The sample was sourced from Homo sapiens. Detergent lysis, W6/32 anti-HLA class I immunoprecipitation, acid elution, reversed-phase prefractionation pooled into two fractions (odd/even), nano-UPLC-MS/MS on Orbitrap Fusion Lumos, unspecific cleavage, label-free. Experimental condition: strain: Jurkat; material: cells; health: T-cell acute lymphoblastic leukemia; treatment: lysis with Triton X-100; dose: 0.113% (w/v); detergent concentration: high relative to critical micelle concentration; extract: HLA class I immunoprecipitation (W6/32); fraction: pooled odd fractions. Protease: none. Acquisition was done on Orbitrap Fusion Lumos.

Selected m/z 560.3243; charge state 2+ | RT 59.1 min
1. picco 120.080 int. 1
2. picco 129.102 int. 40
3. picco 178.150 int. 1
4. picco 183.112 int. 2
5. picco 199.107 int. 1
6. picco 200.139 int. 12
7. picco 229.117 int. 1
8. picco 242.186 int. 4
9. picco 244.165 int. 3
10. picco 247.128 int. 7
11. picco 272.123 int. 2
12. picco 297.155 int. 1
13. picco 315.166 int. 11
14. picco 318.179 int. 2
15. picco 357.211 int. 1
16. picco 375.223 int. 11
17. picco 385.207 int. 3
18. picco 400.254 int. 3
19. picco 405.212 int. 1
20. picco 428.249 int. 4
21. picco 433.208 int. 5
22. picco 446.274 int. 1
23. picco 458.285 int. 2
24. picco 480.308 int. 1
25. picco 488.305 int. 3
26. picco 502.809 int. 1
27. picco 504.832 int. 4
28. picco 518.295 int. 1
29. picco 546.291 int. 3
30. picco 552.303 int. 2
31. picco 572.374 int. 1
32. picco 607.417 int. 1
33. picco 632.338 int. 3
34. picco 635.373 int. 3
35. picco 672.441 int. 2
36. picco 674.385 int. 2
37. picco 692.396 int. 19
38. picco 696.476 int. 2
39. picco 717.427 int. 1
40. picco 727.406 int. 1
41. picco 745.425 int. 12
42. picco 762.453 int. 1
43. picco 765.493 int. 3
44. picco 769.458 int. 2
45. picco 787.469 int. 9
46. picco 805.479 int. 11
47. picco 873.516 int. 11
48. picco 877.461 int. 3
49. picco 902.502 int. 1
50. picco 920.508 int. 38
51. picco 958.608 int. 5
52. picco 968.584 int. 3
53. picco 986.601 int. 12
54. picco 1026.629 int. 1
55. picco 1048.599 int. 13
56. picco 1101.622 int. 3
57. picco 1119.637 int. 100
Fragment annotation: 247.128 y2 +LD, 375.223 y3 +K, 488.305 y4 +I, 635.373 y5 +F, 692.396 y6 +G, 805.479 y7 +I, 920.508 y8 +D, 1048.599 y9 +K, 200.139 b2 +AK, 315.166 b3 +D, 428.249 b4 +I, 632.338 b6 +GF, 745.425 b7 +I, 873.516 b8 +K, 986.601 b9 +L, 229.117 y2-H2O, 357.211 y3-H2O, 674.385 y6-H2O, 787.469 y7-H2O, 902.502 y8-H2O, 183.112 b2-NH3, 297.155 b3-H2O, 727.406 b7-H2O, 968.584 b9-H2O, 400.254 a4, 717.427 a7, 958.608 a9, 1119.637 prec, 242.186 IK internal, 318.179 IGF internal, 433.208 DIGF internal, 446.274 GFIK internal, 120.080 imm(F)
Proposed peptides:
- AKDIGFIKLD (very high)
Modified residues: none
Elemental formula: C52H86N12O15
Calculated mass: 1118.6336 Da
Mass error: +0.4 ppm
Explained intensity: 79%
Bond coverage: 9 of 9
Measured neutral mass: 1118.634 Da